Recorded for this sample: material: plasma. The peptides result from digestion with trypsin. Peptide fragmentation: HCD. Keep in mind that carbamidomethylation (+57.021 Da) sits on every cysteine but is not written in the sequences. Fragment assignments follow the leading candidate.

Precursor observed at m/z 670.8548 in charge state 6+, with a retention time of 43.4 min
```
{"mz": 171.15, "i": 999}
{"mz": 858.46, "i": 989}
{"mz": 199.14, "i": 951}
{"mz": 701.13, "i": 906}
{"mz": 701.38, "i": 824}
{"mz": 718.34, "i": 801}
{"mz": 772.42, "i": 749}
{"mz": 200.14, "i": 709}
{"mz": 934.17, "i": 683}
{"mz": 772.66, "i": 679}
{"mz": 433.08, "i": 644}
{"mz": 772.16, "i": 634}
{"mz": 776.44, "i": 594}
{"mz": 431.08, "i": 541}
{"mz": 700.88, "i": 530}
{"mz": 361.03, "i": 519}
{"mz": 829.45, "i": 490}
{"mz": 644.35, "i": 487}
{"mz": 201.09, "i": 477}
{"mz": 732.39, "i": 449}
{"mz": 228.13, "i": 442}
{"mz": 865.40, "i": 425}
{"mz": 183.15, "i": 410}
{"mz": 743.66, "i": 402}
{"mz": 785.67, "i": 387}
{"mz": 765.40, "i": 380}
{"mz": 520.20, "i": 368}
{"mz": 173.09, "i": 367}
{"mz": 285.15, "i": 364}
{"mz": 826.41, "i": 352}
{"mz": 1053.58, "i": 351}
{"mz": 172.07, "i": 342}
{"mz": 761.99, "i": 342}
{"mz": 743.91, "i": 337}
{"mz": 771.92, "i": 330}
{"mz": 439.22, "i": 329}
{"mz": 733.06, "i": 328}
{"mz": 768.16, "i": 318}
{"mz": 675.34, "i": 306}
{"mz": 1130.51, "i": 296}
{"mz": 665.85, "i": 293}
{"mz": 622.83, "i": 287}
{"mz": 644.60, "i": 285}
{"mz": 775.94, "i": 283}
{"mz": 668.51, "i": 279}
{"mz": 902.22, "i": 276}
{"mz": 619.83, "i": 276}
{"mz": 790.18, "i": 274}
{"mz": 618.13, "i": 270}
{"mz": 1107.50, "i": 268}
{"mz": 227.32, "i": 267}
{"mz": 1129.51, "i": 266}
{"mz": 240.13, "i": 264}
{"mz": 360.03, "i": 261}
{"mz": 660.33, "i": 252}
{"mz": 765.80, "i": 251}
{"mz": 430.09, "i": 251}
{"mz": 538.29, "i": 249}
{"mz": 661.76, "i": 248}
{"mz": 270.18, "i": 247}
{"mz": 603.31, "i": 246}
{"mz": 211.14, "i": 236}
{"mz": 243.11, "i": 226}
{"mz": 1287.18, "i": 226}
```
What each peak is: 439.22 is y3 +YEK, 538.29 is y4 +V, 675.34 is y5 +H, 1053.58 is y8 +HKI, 775.94 is y13²⁺, 829.45 is y21³⁺, 1287.18 is y22²⁺ +S, 858.46 is y22³⁺, 934.17 is y24³⁺ +NI, 199.14 is b2 +VV, 270.18 is b3 +A, 603.31 is b6 +EGF, 718.34 is b7 +D, 865.40 is b8 +F, 1107.50 is b11 +ANG, 171.15 is a2, 243.11 is internal ANG, 285.15 is internal NGI, 660.33 is internal PDGKYV
Likeliest peptide: VVAEGFDFANGINISPDGKYVYIAELLAHKIHVYEK (highly likely)
Calculated mass: 4019.0833 Da | Mass error: +0.5 ppm | Share of listed intensity explained: 32% | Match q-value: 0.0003 | Observed mass: 4019.085 Da | Residues the ladder does not order: E4-F6, A9-G11, N13-I14, P16-I23, A24-A28, H29-I31, Y34-K36